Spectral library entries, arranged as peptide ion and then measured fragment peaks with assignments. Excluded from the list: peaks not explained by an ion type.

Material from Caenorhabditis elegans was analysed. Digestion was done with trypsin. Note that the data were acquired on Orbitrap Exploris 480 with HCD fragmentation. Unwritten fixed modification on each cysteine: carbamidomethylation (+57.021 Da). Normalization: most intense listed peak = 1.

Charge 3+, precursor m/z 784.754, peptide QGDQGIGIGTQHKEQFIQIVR
169.06 | 0.03 "b2-NH3",
175.12 | 0.08 "y1",
186.09 | 0.05 "b2",
244.09 | 0.04 "int DQ",
266.16 | 0.05 "int HK",
283.10 | 0.05 "b3-H2O",
284.09 | 0.12 "b3-NH3",
301.11 | 0.21 "b3",
411.16 | 0.04 "b4-H2O",
412.15 | 0.10 "b4-NH3",
468.19 | 0.03 "b5-H2O",
469.16 | 0.32 "b5-NH3",
515.33 | 0.06 "y4",
580.84 | 0.04 "y9++",
582.26 | 0.05 "b6-NH3",
628.41 | 0.06 "y5",
639.27 | 0.07 "b7-NH3",
649.37 | 0.11 "y10++",
704.89 | 0.06 "y11-NH3++",
775.48 | 0.06 "y6",
778.75 | 0.51 "precursor-H2O+++",
779.08 | 1.00 "precursor-NH3+++",
792.43 | 0.38 "y13++",
848.97 | 0.14 "y14++",
868.48 | 0.07 "y15-H2O++",
868.98 | 0.08 "y15-NH3++",
877.48 | 0.83 "y15++",
903.54 | 0.09 "y7",
934.02 | 0.14 "y16++",
962.54 | 0.30 "y17++",
1018.06 | 0.10 "y18-NH3++",
1026.57 | 0.04 "y18++",
1032.57 | 0.17 "y8",
1084.08 | 0.09 "y19++",
1112.59 | 0.08 "y20++",
1297.73 | 0.05 "y10"
P(correct): 0.99

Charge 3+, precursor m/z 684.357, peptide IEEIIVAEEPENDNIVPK
129.10 | 0.32 "y1-H2O",
147.11 | 0.25 "y1",
215.14 | 0.25 "a2",
243.13 | 0.47 "b2",
244.16 | 1.00 "y2",
330.13 | 0.42 "int AEE",
343.23 | 0.26 "y3",
356.22 | 0.14 "int EII",
372.17 | 0.49 "b3",
485.26 | 0.41 "b4",
513.27 | 0.59 "y9++",
598.35 | 0.20 "b5",
799.43 | 0.15 "y7",
1025.52 | 0.58 "y9"
P(correct): 0.99

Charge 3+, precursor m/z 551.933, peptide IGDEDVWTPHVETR
143.12 | 0.10 "a2",
159.09 | 0.20 "imm(W)",
171.11 | 0.18 "b2",
173.06 | 0.06 "int GD",
175.12 | 0.11 "y1",
217.08 | 0.06 "int DE-CO",
245.08 | 0.16 "int DE",
276.17 | 0.17 "y2",
286.14 | 0.09 "b3",
288.13 | 0.04 "int WT",
302.10 | 0.04 "int GDE",
321.17 | 0.13 "y5++",
360.10 | 0.13 "int DED",
369.70 | 0.32 "y6++",
405.21 | 0.09 "y3",
417.12 | 0.18 "int GDED",
420.22 | 0.07 "y7++",
504.27 | 0.12 "y4",
513.26 | 0.09 "y8++",
562.79 | 0.04 "y9++",
620.31 | 0.04 "y10++",
620.81 | 0.05 "y10++ iso1",
641.33 | 0.07 "y5",
675.83 | 0.07 "y11-H2O++",
684.82 | 0.05 "y11++",
721.36 | 0.04 "y6-NH3",
738.39 | 1.00 "y6",
742.33 | 0.03 "y12++",
761.85 | 0.05 "y13-H2O++",
770.85 | 0.13 "y13++",
771.35 | 0.16 "y13++ iso1",
839.43 | 0.44 "y7",
1007.51 | 0.04 "y8-H2O",
1025.51 | 0.50 "y8",
1124.58 | 0.06 "y9",
1239.61 | 0.04 "y10"
P(correct): 0.99

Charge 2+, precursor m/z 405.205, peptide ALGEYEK
129.10 | 0.17 "y1-H2O",
130.09 | 0.05 "y1-NH3",
136.08 | 0.22 "imm(Y)",
147.11 | 0.13 "y1",
157.13 | 1.00 "a2",
171.11 | 0.02 "int LG",
185.13 | 0.18 "b2",
187.07 | 0.03 "int GE",
258.14 | 0.08 "y2-H2O",
265.12 | 0.03 "int EY-CO",
276.15 | 0.11 "y2",
293.11 | 0.07 "int EY",
350.13 | 0.10 "int GEY",
369.69 | 0.05 "y6++",
439.22 | 0.17 "y3",
479.18 | 0.04 "int GEYE",
568.26 | 0.05 "y4",
625.28 | 0.74 "y5",
738.36 | 0.09 "y6"
P(correct): 0.99

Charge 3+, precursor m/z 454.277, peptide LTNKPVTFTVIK
120.08 | 0.30 "imm(F)",
129.10 | 1.00 "y1-H2O",
130.09 | 0.11 "y1-NH3",
147.11 | 0.24 "y1",
173.13 | 0.11 "int VT-CO",
187.14 | 0.26 "a2",
197.13 | 0.06 "b2-H2O",
201.12 | 0.07 "int VT",
215.14 | 0.14 "b2",
216.10 | 0.11 "int TN",
221.13 | 0.06 "int TF-CO",
242.19 | 0.03 "y2-H2O",
243.14 | 0.13 "int NK",
249.12 | 0.04 "int TF",
260.20 | 0.21 "y2",
298.17 | 0.04 "int PVT",
304.20 | 0.04 "y5++",
326.18 | 0.03 "int TNK-H2O",
344.19 | 0.04 "int TNK",
359.26 | 0.08 "y3",
445.24 | 0.05 "int PVTF",
460.31 | 0.16 "y4",
516.82 | 0.15 "y9++",
546.29 | 0.04 "int PVTFT",
573.84 | 0.04 "y10++",
607.38 | 0.17 "y5",
615.86 | 0.09 "y11-NH3++",
624.37 | 0.16 "y11++",
645.36 | 0.10 "int PVTFTV",
653.39 | 0.04 "b6",
708.43 | 0.19 "y6",
754.43 | 0.04 "b7",
807.49 | 0.06 "y7",
886.54 | 0.09 "y8-H2O",
904.54 | 0.97 "y8",
1032.65 | 0.06 "y9"
P(correct): 0.99

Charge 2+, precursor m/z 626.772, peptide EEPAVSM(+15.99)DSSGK
129.10 | 0.09 "y1-H2O",
141.10 | 0.13 "int PA-CO",
147.11 | 0.04 "y1",
169.10 | 0.30 "int PA",
231.10 | 0.21 "a2",
241.08 | 0.08 "b2-H2O",
259.09 | 0.12 "b2",
268.17 | 0.06 "int PAV",
338.13 | 0.11 "b3-H2O",
378.20 | 0.04 "y4",
409.17 | 0.07 "b4-H2O",
465.73 | 0.13 "y10-CH4SO++",
488.73 | 0.03 "y10-H2O++",
493.22 | 0.05 "y5",
497.73 | 1.00 "y10++",
526.25 | 0.03 "b5",
640.26 | 0.08 "y6",
663.29 | 0.13 "y7-CH4SO",
727.29 | 0.36 "y7",
762.36 | 0.06 "y8-CH4SO",
826.35 | 0.23 "y8",
897.40 | 0.15 "y9",
930.44 | 0.14 "y10-CH4SO",
994.45 | 0.22 "y10"
P(correct): 0.99